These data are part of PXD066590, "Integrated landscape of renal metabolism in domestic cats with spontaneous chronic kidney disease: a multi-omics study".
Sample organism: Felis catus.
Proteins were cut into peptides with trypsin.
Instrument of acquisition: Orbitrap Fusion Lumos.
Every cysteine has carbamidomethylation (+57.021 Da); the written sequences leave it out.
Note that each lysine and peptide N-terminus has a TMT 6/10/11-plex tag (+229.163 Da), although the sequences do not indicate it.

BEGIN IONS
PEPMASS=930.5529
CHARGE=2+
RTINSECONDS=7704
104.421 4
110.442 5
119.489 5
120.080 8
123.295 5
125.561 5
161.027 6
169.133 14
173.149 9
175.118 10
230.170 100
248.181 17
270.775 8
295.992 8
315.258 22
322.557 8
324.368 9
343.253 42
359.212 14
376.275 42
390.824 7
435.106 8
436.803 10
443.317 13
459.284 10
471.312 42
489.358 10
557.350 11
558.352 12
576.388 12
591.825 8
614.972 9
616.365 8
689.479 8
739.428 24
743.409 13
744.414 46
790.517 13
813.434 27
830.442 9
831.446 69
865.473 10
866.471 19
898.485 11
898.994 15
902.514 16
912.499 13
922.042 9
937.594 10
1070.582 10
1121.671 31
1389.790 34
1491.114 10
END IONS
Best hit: IQPGNPSFTLSLK
Probability: 99%
Close rivals: none found
Molecular formula: C80[13C]8H144N18[15N]2O23; Error: -0.5 ppm; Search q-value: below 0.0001; Protein match: AP complex subunit beta (AP1B1, A0ABI7ZGF5); Location: 907-919; Taxon: Felis catus; Precursor neutral mass: 1859.091 Da; Residues whose order the peaks leave open: P3-N5, P6-S7
Assignments:
230.170	whole tag
376.275	y1
471.312	b2
343.253	b1
1389.790	y11
1121.671	y8
739.428	b5
315.258	a1
443.317	a2
790.517	y5
576.388	y3
937.594	y6
489.358	y2
1070.582	b8
922.042	precursor-NH3²⁺
689.479	y4
120.080	immonium F